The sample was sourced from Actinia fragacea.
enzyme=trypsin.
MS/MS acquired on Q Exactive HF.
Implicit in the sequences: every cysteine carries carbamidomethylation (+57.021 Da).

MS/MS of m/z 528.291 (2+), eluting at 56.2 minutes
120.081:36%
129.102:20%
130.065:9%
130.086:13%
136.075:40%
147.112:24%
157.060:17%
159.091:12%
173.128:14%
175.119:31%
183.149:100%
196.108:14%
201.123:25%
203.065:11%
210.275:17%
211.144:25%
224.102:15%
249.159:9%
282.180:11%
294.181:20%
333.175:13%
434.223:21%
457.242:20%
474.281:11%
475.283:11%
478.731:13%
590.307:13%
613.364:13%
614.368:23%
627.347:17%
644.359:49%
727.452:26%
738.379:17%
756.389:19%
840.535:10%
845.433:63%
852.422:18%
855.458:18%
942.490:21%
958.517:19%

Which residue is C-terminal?
Lysine [K].

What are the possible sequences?
LSVEGIYFK - secure, 99%

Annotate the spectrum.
[(136.075, "Y immonium"), (120.081, "F immonium"), (201.123, "b2"), (147.112, "y1"), (942.490, "y8"), (129.102, "y1-H2O"), (457.242, "y3"), (294.181, "y2"), (756.389, "y6"), (855.458, "y7"), (627.347, "y5"), (738.379, "y6-H2O"), (173.128, "a2"), (130.086, "y1-NH3"), (282.180, "b3-H2O")]

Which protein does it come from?
UBX domain-containing protein 6-like (LOC116292197, A0A6P8HRP5, Actinia tenebrosa), residues 140 to 148.